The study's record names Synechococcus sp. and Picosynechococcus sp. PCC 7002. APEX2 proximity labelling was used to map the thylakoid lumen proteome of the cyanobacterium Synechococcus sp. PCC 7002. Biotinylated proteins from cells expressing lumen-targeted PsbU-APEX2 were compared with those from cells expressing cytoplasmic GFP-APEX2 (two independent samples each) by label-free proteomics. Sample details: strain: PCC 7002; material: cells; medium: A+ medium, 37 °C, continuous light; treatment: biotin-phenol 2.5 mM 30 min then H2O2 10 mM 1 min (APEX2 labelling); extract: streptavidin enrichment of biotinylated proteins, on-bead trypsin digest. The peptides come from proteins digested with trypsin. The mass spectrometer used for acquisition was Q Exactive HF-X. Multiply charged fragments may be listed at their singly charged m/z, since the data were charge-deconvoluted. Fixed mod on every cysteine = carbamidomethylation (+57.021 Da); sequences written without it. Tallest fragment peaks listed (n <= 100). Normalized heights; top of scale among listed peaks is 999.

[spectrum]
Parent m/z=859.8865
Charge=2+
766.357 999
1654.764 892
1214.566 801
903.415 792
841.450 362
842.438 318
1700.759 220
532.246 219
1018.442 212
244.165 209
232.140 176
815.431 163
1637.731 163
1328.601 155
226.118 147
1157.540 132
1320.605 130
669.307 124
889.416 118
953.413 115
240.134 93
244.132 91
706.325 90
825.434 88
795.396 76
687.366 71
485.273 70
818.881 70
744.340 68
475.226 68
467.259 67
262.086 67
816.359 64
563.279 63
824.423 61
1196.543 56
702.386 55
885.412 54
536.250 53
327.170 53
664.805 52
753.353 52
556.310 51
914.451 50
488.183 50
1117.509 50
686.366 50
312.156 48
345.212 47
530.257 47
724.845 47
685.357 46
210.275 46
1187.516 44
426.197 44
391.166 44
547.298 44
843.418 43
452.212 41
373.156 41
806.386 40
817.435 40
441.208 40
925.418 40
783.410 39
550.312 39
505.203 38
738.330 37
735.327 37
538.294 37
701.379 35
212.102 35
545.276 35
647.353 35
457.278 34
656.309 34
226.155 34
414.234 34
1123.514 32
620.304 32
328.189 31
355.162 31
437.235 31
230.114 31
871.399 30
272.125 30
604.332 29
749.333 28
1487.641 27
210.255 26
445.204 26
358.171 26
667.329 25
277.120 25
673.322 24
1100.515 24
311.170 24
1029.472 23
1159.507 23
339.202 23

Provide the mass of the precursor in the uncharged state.
1717.758 Da, from (m/z − 1.00728) × 2.

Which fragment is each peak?
int NP (212.102) | b3-H2O (226.118) | y2 (232.140) | b3 (244.132) | int M(ox)N (262.086) | int NPV (311.170) | int PVD (312.156) | b4-H2O (373.156) | b4 (391.166) | int NPVD (426.197) | b5-CH4SO (441.208) | y9²⁺ (452.212) | y5 (475.226) | b5-NH3 (488.183) | b5 (505.203) | y6 (532.246) | y13²⁺ (664.805) | y7 (669.307) | y14-CH4SO²⁺ (706.325) | y14²⁺ (738.330) | y8-NH3 (749.333) | y8 (766.357) | b8 (816.359) | y9-H2O (885.412) | b9-CH4SO (889.416) | y9 (903.415) | a9 (925.418) | b9 (953.413) | y10 (1018.442) | y11 (1117.509) | b11 (1187.516) | y12-H2O (1196.543) | y12 (1214.566) | y13 (1328.601) | b15 (1487.641)

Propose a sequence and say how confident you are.
GSVM(ox)NPVDHPHGGGEGR
Match probability: 0.99
Runners-up: none close

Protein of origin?
Large ribosomal subunit protein uL2 (rplB, B1XJT6, Picosynechococcus sp.), residues 222 to 238; the same sequence is also encoded elsewhere (other genes: 1).